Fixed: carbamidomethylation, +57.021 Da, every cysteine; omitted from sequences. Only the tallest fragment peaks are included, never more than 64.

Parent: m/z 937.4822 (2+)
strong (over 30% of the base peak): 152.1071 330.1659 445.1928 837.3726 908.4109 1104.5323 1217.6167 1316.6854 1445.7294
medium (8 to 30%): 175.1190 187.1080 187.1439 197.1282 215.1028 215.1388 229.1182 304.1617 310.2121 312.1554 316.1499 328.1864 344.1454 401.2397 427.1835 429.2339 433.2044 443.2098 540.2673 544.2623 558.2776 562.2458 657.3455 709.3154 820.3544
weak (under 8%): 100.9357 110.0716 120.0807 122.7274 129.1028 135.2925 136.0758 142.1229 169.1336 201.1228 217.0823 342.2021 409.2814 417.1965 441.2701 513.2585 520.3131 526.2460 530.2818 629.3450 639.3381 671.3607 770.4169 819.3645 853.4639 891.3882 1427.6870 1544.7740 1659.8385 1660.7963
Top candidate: ITDVEVLK[Crotonyl]AQFEEER (prob. 0.99)
Intensity explained: 86%
Cleavages seen: 13 of 14
From protein: Elongation factor Ts (tsf, P0A6P3)
Observed mass: 1872.950 Da
Order not shown by the fragments: I1-T2
Peak assignments:
120.0807,imm(F)
175.1190,y1
187.1080,int(DV-28)
187.1439,a2
197.1282,b2-18
201.1228,int(VE-28)
215.1028,int(DV)
215.1388,b2
217.0823,int(TD)
229.1182,int(VE)
304.1617,y2
310.2121,int(LK[Crotonyl])
312.1554,b3-18
316.1499,int(TDV)
328.1864,int(VEV)
330.1659,b3
342.2021,int(EVL)
344.1454,int(DVE)
401.2397,a4
409.2814,int(VLK[Crotonyl])
429.2339,b4
433.2044,y3
441.2701,int(VEVL)
445.1928,int(TDVE)
530.2818,a5
540.2673,b5-18
544.2623,y8-17^2
558.2776,b5
562.2458,y4
639.3381,b6-18
657.3455,b6
709.3154,y5
819.3645,y6-18
820.3544,y6-17
837.3726,y6
891.3882,y7-17
908.4109,y7
1104.5323,y8
1217.6167,y9
1316.6854,y10
1445.7294,y11

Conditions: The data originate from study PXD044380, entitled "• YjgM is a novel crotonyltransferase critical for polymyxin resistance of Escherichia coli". Sample from Escherichia coli. Protease for the digest: trypsin. These are HCD spectra acquired on Q Exactive.